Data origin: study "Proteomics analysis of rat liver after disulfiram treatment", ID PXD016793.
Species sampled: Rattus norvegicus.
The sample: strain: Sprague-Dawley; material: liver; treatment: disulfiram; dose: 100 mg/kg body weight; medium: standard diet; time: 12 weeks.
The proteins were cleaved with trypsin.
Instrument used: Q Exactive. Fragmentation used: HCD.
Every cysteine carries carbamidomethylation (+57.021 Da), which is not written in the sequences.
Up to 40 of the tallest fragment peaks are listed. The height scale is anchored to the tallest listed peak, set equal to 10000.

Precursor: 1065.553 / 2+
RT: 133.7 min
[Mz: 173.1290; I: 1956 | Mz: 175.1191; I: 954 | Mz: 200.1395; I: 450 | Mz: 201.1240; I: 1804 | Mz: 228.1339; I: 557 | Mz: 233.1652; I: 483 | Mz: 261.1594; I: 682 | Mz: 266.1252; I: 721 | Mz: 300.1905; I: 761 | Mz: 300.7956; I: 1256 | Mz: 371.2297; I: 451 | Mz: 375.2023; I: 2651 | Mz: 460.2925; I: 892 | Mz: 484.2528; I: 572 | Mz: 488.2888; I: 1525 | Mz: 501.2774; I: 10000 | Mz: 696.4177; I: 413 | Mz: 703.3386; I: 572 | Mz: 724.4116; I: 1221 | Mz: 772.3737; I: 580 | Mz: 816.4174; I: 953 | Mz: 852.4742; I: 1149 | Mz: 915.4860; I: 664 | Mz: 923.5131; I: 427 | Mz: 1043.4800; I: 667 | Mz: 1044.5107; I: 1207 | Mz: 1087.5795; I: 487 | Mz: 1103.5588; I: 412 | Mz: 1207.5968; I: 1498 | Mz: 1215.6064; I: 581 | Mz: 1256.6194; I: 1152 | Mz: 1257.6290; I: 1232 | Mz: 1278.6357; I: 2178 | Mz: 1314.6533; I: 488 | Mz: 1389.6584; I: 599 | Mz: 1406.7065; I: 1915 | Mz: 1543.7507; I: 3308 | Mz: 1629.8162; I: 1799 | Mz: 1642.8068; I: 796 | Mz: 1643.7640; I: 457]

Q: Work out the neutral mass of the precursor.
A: 2129.091 Da, calculated as (m/z − 1.00728) × 2.

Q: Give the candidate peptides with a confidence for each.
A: LFNLVHQAYEVLSDPQTR
Conf.: 99%
Alternative assignments: none close

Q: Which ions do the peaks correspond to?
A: LS-CO internal = 173.13; y1 = 175.12; NL-CO internal = 200.14; LS internal = 201.12; NL internal = 228.13; a2 = 233.17; b2 = 261.16; HQ internal = 266.13; VLS internal = 300.19; b3 = 375.20; a4 = 460.29; y4-NH3 = 484.25; b4 = 488.29; y4 = 501.28; a6 = 696.42; y6 = 703.34; b6 = 724.41; y13(2+) = 772.37; y7 = 816.42; b7 = 852.47; y8 = 915.49; b8 = 923.51; y10 = 1207.60; b10 = 1215.61; y11 = 1278.64; y12-NH3 = 1389.66; y12 = 1406.71; y13 = 1543.75; b14 = 1629.82; y14 = 1642.81

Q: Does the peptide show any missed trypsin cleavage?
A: It has none.

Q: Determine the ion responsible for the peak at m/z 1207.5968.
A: m/z 1207.5968 is assigned as y10, that is, the last 10 residues (YEVLSDPQTR), charge 1+.

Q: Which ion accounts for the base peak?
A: m/z 501.2774 = y4; the last 4 residues (PQTR), charge 1+.